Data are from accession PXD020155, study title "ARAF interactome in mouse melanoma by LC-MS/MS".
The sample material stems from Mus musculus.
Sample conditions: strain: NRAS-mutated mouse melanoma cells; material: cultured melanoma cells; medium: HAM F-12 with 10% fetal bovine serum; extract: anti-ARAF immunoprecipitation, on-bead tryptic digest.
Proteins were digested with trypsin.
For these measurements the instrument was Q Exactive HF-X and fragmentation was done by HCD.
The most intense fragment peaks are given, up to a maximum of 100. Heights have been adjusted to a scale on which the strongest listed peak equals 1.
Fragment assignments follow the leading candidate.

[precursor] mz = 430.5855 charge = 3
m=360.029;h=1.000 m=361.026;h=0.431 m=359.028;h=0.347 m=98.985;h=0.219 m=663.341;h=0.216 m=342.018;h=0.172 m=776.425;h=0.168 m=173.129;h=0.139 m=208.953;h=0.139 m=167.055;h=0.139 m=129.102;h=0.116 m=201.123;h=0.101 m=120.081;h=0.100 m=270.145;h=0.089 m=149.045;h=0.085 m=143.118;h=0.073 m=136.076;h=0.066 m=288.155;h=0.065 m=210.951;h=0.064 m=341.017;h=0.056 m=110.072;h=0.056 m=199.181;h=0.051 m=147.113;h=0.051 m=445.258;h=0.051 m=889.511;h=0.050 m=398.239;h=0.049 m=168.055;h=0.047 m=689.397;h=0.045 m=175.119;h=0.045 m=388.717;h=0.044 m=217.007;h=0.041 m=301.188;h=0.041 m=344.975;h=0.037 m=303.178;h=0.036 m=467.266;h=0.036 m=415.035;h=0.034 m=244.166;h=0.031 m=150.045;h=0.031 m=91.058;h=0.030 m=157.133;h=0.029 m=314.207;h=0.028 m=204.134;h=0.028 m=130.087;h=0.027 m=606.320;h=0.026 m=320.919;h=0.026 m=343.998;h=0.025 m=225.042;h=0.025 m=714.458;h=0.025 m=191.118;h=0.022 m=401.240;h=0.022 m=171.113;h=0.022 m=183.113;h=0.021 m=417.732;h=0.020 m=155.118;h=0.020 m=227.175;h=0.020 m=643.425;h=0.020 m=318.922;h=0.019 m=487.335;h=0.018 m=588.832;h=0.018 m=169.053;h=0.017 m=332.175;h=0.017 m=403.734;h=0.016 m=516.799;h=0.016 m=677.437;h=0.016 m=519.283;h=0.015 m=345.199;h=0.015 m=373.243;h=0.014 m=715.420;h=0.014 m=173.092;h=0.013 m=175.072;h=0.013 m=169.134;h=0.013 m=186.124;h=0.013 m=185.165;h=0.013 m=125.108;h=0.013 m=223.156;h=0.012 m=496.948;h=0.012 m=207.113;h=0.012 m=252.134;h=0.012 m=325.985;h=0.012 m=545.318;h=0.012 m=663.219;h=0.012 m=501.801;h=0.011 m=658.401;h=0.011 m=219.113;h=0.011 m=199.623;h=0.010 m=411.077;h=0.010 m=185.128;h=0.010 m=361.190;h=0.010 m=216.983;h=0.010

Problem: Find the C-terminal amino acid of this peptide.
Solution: It is arginine (R).

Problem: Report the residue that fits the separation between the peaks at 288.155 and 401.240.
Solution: The gap equals 113.085 and corresponds to leucine or isoleucine (L/I), which has a residue mass of 113.084.

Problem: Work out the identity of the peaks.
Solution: 175.12 y1; 519.28 y4; 606.32 y5; 663.34 y6; 332.18 y6++; 776.43 y7; 388.72 y7++; 889.51 y8; 445.26 y8++; 501.80 y9++; 545.32 y10++; 588.83 y11++; 201.12 b2; 288.16 b3; 401.24 b4; 183.11 b2-H2O; 270.15 b3-H2O; 173.13 a2; 373.24 a4; 314.21 SLI internal

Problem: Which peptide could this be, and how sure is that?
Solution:
1. LSSLIIGSSKER (prob. 99%)
Probably mixed in: FALRGLGK [z=2] - 147.11 y1; 204.13 y2; 219.11 b2; 643.43 y6; 658.40 b6; 714.46 y7; 715.42 b7